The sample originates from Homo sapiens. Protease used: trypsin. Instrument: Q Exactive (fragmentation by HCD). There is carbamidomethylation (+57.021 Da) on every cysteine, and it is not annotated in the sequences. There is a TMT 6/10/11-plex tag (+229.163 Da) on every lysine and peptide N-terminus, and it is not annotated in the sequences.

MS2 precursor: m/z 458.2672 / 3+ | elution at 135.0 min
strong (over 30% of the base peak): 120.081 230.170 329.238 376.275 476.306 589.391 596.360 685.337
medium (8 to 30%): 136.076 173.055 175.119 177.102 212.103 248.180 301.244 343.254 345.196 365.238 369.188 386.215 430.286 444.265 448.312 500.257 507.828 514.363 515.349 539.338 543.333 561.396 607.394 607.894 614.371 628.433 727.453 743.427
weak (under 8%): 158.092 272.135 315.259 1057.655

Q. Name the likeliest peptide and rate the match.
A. VFIVGGANPNR
Confidence: 0.99

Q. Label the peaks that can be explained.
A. 120.081 [imm. F], 158.092 [y1-NH3], 175.119 [y1], 230.170 [tag ion], 272.135 [y2-NH3], 301.244 [a1], 329.238 [b1], 369.188 [y3-NH3], 386.215 [y3], 448.312 [a2], 476.306 [b2], 500.257 [y4], 561.396 [a3], 589.391 [b3], 685.337 [y7]

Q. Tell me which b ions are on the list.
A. b1, b2 and b3.

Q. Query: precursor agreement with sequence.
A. Against the calculated m/z of 458.2681, the error is -2.0 ppm.

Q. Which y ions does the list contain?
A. y1, y3, y4 and y7.

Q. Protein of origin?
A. Rab9 effector protein with kelch motifs (RABEPK, Q7Z6M1), residues 50 to 60.